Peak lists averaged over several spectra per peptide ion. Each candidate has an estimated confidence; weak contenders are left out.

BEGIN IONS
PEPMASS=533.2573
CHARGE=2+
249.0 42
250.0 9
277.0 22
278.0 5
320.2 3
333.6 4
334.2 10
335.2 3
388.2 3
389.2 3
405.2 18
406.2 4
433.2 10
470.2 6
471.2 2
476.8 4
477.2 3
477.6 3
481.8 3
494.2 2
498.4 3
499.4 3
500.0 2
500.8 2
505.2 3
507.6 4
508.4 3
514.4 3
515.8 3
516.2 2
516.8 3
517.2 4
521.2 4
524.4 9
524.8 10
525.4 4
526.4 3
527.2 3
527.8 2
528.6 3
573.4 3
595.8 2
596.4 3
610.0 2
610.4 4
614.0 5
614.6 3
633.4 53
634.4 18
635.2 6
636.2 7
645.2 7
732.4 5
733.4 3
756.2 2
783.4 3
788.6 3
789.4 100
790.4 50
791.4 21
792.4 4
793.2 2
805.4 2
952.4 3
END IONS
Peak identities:
470.2: y3
633.4: y4
732.4: y5
789.4: y6
952.4: y7
277.0: b2
334.2: b3
433.2: b4
596.4: b5
249.0: a2
405.2: a4
524.4: prec-H2O^2+
471.2: y3 13C
634.4: y4 13C
790.4: y6 13C
Possible peptides:
1. LYGVYC[Carbamidomethyl]YK: 0.99
Modifications: carbamidomethylation on C6; Chemical formula: C51H72N10O13S; Calculated mass: 1064.5001 Da; Order taken from the database: C6-K8

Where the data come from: This one is from Danio rerio. Ions fragmented via CID. Fragment masses are of low resolution, good to about 0.5 m/z.